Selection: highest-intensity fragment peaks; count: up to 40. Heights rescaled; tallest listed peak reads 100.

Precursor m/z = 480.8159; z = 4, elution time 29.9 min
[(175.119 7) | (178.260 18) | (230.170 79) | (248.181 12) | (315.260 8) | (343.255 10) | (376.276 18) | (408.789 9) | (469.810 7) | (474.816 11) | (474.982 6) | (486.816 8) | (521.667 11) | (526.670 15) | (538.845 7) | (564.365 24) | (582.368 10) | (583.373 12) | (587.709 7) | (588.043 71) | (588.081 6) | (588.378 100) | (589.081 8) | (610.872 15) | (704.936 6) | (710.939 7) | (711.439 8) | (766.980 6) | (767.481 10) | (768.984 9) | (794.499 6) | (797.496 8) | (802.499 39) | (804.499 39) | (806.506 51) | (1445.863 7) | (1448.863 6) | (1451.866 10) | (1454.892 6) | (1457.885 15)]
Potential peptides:
  [+229.1629]-LK[+229.1629]GSQGTGK[+229.1629]K[+229.1629] 0.90
Modifications: a TMT 6/10/11-plex tag on the N-terminus, a TMT 6/10/11-plex tag on K2, a TMT 6/10/11-plex tag on K9 and a TMT 6/10/11-plex tag on K10
Molecular formula: C74[13C]16H158N18[15N]4O22
Mass error: +0.3 ppm
Measured neutral mass: 1919.234 Da
Marked peaks: 230.17 = tag ion, 376.28 = y1, 526.67 = y9³⁺, 610.87 = y8²⁺, 474.82 = y5²⁺, 582.37 = y7²⁺, 343.26 = b1, 315.26 = a1, 486.82 = b5²⁺, 538.85 = y6²⁺

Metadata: The sample is from Cricetulus griseus. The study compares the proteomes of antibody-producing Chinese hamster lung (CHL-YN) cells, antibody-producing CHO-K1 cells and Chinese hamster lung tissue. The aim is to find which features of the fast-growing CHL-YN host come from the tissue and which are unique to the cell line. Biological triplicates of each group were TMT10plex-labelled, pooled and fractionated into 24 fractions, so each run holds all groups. The sample: tmt channels: CHO-K1-IgG cells, CHL-YN-IgG cells, lung tissue (triplicates); fraction: 23. Protease for the digest: trypsin. Setup: Orbitrap Fusion Lumos, HCD.